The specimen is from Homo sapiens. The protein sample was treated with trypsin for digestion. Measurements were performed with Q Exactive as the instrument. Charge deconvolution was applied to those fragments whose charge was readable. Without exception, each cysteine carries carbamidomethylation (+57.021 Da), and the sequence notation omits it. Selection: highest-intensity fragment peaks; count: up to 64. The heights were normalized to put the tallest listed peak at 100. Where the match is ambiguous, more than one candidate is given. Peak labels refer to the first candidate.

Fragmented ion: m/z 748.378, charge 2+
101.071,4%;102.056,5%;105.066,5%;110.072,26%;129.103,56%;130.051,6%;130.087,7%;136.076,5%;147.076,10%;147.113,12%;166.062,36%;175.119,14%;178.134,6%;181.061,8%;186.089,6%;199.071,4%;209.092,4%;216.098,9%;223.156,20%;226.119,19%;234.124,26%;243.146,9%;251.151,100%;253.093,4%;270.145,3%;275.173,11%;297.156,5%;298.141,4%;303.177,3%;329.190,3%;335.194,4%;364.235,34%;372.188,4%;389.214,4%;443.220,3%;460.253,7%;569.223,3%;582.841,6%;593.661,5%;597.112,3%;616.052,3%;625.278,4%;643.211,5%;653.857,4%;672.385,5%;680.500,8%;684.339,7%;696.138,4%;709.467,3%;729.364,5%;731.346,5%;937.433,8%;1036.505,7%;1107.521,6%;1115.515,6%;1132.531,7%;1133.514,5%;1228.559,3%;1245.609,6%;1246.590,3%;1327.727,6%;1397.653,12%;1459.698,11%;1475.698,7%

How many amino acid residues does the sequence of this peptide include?
Residues: 13.

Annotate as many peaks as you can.
147.076  y(1) +Q
275.173  y(2) +K
389.214  y(3) +N
460.253  y(4) +A
1132.531  y(10)
1245.609  y(11) +I
251.151  b(2) +IH
364.235  b(3) +I
937.433  b(8)
1036.505  b(9) +V
130.051  y(1)-NH3
372.188  y(3)-NH3
443.220  y(4)-NH3
223.156  a(2)
186.089  internal-AN
216.098  internal-SQ
243.146  internal-NK
101.071  immonium Q
102.056  immonium E
110.072  immonium H

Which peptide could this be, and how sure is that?
IHISQEDNVANKQ (very high)